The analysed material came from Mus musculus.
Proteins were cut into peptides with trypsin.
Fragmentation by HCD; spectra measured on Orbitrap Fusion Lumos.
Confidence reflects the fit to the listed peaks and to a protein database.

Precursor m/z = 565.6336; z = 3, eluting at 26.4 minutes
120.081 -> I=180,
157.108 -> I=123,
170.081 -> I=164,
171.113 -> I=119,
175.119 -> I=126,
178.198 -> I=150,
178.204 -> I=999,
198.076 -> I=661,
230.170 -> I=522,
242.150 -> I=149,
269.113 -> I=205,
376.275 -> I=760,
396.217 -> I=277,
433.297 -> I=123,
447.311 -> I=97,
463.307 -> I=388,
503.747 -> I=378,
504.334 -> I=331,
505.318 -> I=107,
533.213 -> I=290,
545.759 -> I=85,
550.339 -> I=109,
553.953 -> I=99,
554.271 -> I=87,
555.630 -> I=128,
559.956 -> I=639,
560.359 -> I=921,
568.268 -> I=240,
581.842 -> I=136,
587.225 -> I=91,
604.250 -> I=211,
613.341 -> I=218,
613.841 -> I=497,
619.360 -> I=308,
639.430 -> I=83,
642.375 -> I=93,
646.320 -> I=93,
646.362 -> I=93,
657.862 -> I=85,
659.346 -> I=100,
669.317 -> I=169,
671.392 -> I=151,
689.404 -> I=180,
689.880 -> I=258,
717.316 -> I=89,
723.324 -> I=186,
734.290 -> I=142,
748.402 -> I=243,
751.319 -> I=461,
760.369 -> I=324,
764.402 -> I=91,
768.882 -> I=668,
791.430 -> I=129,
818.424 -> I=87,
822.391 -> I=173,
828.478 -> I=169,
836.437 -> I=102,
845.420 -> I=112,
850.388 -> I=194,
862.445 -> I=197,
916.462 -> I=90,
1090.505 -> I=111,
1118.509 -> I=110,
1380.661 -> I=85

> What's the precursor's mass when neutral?
The calculation (m/z − 1.00728) × 3 returns 1693.879 Da.

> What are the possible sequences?
RC[+57.0215]SEAFVREPSK[+229.1629], probability 0.99

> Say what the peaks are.
120.081: immonium F; 230.170: tag ion; 376.275: y1; 463.307: y2; 503.747: b8++; 533.213: b4; 559.956: parent-NH3+++; 560.359: y3; 568.268: b9++; 581.842: y8++; 587.225: b5-NH3; 604.250: b5; 646.362: y9++; 671.392: y4-H2O; 689.404: y4; 689.880: y10++; 723.324: a6; 734.290: b6-NH3; 751.319: b6; 822.391: a7; 828.478: y5-NH3; 850.388: b7; 1118.509: b9-NH3

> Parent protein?
Carnitine O-palmitoyltransferase 2, mitochondrial (Cpt2, P52825), residues 511 to 522.